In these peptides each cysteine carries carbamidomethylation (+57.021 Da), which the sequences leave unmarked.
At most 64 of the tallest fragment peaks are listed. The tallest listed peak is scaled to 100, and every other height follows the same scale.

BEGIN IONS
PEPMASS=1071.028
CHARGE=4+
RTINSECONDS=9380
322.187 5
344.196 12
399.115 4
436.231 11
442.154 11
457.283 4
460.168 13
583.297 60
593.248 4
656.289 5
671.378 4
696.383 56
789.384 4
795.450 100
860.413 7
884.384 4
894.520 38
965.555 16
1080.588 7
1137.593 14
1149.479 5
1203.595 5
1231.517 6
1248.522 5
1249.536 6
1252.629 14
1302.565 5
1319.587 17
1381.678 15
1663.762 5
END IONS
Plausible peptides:
1. GSEDAPVSDQYVAPFVIVDEADKPVGTIEDGDAVVLFNFR: 90%
Modified residues: none | Chemical formula: C192H290N46O65 | Matched intensity: 93% | Bond coverage: 16 of 39 | Observed mass: 4280.083 Da | Order not shown by the fragments: G1-A5, P6-V7, S8-Y11, P14-I28, F39-R40
Assigned peaks: 322.19: y2; 344.20: PFV internal; 436.23: y3; 442.15: b5-H2O; 457.28: PFVI internal; 460.17: b5; 583.30: y4; 656.29: b7; 671.38: PFVIVD internal; 696.38: y5; 795.45: y6; 894.52: y7; 965.56: y8; 1080.59: y9; 1137.59: y10; 1149.48: b11; 1231.52: b12-NH3; 1248.52: b12; 1249.54: b12 iso1; 1252.63: y11; 1302.57: b13-NH3; 1319.59: b13; 1381.68: y12

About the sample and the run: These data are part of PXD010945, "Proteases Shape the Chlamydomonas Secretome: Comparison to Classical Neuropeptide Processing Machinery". The analysed material came from Chlamydomonas reinhardtii. Sample conditions: material: soluble secretome of mating gametes; extract: SDS-PAGE gel slice, tryptic digest. Proteins were proteolysed with trypsin. Instrument used: Orbitrap Fusion.